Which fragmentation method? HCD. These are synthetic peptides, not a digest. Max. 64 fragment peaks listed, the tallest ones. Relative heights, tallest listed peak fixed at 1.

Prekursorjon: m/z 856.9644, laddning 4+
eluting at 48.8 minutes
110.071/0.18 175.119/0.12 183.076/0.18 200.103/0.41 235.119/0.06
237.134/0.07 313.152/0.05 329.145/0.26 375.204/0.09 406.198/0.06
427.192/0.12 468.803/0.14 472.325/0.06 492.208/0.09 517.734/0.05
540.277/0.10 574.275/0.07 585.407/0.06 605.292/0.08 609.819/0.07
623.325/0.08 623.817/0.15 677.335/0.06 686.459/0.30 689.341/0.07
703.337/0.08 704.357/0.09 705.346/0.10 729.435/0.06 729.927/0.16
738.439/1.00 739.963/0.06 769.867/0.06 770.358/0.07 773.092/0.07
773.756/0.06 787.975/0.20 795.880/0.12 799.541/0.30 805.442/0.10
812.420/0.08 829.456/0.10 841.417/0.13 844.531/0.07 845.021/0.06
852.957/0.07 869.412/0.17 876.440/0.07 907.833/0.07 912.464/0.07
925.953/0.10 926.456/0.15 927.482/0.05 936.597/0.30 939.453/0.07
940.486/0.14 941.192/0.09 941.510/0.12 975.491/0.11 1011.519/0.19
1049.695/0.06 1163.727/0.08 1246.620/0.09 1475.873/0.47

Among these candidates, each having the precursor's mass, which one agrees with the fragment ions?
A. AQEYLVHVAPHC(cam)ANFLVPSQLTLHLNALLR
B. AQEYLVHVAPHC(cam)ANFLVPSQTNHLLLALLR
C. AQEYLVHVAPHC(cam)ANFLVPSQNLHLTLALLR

Selected: C, AQEYLVHVAPHC(cam)ANFLVPSQNLHLTLALLR. Matched fragment ions of the b and y series: 24 for A, 25 for B and 29 for C.

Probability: 0.99
Assigned peaks: y1 = 175.119 | y4 = 472.325 | y5 = 585.407 | y6 = 686.459 | y7 = 799.541 | y8 = 936.597 | y8(2+) = 468.803 | y9 = 1049.695 | y10 = 1163.727 | y13 = 1475.873 | y13(2+) = 738.439 | y14(2+) = 787.975 | y20(3+) = 773.092 | y21(3+) = 805.442 | y24(3+) = 907.833 | b2 = 200.103 | b3 = 329.145 | b4 = 492.208 | b5 = 605.292 | b6 = 704.357 | b7 = 841.417 | b8 = 940.486 | b9 = 1011.519 | b11(2+) = 623.325 | b12(2+) = 703.337 | b14(2+) = 795.880 | b15(2+) = 869.412 | b16(2+) = 925.953 | b17(2+) = 975.491 | y13-H2O(2+) = 729.435 | y13-NH3(2+) = 729.927 | b2-NH3 = 183.076 | int. PH = 235.119 | int. VH = 237.134 | int. PSQ = 313.152 | int. NFL = 375.204 | int. EYL = 406.198 | int. PSQN = 427.192 | int. PSQNL = 540.277 | int. PSQNLH = 677.335 | Imm-H = 110.071 | b16(2+) M+1 = 926.456